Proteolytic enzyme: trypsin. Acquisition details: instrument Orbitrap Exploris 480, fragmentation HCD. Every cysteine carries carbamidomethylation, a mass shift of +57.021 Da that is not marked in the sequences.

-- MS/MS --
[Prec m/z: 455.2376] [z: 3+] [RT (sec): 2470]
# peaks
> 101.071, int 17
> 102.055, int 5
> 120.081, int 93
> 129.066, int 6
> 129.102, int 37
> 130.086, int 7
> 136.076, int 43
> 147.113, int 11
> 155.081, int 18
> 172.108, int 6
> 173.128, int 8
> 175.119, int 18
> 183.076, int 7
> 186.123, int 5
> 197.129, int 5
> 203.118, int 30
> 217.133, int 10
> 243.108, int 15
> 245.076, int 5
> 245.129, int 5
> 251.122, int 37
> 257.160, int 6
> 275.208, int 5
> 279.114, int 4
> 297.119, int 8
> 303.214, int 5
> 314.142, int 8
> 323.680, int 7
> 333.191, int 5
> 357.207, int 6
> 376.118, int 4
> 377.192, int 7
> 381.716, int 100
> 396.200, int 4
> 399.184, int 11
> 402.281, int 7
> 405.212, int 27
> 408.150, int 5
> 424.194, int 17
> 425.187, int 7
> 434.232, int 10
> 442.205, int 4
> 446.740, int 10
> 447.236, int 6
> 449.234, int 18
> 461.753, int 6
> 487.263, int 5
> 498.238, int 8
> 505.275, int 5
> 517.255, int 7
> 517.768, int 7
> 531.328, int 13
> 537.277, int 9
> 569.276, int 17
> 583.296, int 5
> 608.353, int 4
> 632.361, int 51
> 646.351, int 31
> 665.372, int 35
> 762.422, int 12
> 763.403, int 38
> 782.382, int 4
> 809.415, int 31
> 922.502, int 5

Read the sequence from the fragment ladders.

Precursor (3+) at m/z 455.2376: neutral mass 1362.691 Da.

Starting from water plus a proton (19.018), the y series reads from the C-terminus:
y1 175.119: +156.101 = R
y2 303.214: +128.095 = K
y3 402.281: +99.067 = V
y4 531.328: +129.047 = E
y5 646.351: +115.023 = D
y6 809.415: +163.064 = Y
y7 922.502: +113.087 = L/I
Last y ion to MH+: 441.20 = a gap that this step does not resolve

These steps get as far as [gap 441.20]LYDEVKR, leaving the gaps open. Each L may be isoleucine.

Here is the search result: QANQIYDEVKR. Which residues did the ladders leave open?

441.20 Da is QANQ, whose residues add up to 441.197.
The whole peptide comes to 1362.689 Da, against 1362.691 measured.

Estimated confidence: 99%
Marked peaks: 136.08 -> Imm-Y, 646.35 -> y5, 809.42 -> y6, 405.21 -> y6(2+), 175.12 -> y1, 449.23 -> parent-H2O(3+), 101.07 -> a1, 424.19 -> b4-H2O, 531.33 -> y4, 537.28 -> b5-H2O, 297.12 -> b3-NH3, 183.08 -> b2-NH3, 402.28 -> y3, 323.68 -> y5(2+), 257.16 -> y4-H2O(2+), 172.11 -> a2, 461.75 -> y7(2+), 303.21 -> y2, 922.50 -> y7, 102.06 -> Imm-E, 442.21 -> b4
Likely interfering peptide: GANVAGFM[Oxidation]K, charge 2, m/z 455.72; its peaks: 129.07 -> b2, 147.11 -> y1, 243.11 -> b3, 498.24 -> y4, 569.28 -> y5, 782.38 -> y7